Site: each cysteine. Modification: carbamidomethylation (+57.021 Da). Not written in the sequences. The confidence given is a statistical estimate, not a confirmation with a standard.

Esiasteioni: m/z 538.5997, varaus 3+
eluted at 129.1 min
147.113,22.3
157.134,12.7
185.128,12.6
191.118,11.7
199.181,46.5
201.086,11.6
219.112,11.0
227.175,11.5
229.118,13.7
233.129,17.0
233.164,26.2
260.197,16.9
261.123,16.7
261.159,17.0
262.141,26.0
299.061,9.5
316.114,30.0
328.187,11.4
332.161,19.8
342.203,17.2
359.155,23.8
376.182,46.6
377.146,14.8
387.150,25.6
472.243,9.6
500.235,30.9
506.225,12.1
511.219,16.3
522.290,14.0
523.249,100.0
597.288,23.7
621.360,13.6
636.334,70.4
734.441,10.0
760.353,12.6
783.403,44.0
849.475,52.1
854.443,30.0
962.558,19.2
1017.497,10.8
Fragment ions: 147.113 (y1), 157.134 (a2), 185.128 (b2), 191.118 (internal AF-CO), 201.086 (internal AE), 219.112 (internal AF), 233.129 (internal PY-CO), 233.164 (internal FL-CO), 261.123 (internal PY), 261.159 (internal FL), 262.141 (y2), 316.114 (internal AED), 332.161 (internal APY), 359.155 (y3-NH3), 376.182 (y3), 377.146 (internal FND), 387.150 (internal AEDA), 472.243 (a5), 500.235 (b5), 506.225 (y4-NH3), 523.249 (y4), 597.288 (b6), 636.334 (y5), 760.353 (b7), 783.403 (y6), 854.443 (y7), 1017.497 (y8)
Peptide call: IAEDAPYAFLFNDK
Probability correct: 0.99
Modified residues: none; Calculated monoisotopic mass: 1612.7773 Da; Intensity explained: 73%; Observed mass: 1612.777 Da; Stretches of unproven order: I1-A2, E3-A5

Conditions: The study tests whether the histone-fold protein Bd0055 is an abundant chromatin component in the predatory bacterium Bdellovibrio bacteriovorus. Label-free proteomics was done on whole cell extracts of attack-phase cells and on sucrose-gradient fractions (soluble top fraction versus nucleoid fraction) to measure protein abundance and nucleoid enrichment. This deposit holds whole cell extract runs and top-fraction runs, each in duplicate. Digestion protease: trypsin. Note that fragmentation was by HCD.